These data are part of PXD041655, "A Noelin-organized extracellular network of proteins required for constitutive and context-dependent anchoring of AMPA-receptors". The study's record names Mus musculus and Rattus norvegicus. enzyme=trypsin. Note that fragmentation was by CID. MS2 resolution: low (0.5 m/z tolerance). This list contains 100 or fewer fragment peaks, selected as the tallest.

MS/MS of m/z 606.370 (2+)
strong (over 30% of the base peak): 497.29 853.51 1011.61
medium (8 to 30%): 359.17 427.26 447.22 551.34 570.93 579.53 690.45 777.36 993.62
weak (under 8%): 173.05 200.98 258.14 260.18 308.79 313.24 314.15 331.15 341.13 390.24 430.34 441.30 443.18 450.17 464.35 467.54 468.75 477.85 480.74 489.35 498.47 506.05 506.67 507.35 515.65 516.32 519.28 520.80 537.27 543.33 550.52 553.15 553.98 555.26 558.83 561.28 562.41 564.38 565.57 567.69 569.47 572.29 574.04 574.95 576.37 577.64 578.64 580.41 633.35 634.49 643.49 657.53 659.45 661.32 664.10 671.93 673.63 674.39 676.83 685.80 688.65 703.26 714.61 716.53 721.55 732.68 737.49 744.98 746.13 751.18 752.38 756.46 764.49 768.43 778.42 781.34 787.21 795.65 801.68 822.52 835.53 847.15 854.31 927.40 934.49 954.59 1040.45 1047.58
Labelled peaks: 260.18 = y2; 430.34 = y4; 657.53 = y6; 756.46 = y7; 853.51 = y8; 427.26 = y8++; 954.59 = y9; 1011.61 = y10; 200.98 = b2; 258.14 = b3; 555.26 = b6; 993.62 = y10-H2O; 497.29 = y10-H2O++; 537.27 = b6-H2O; 934.49 = b10-H2O; 1047.58 = b11-H2O; 173.05 = a2; 331.15 = a4; 359.17 = b4 or y3; 854.31 = y8 isotope
Top hit: SLGTPVNLAVLK
How sure: near certain
Modifications: none; Elemental formula: C55H98N14O16; Bond coverage: 7 of 11; Protein match: Isoform Flip of Glutamate receptor 2 (Gria2, P19491-2); Neutral mass: 1210.725 Da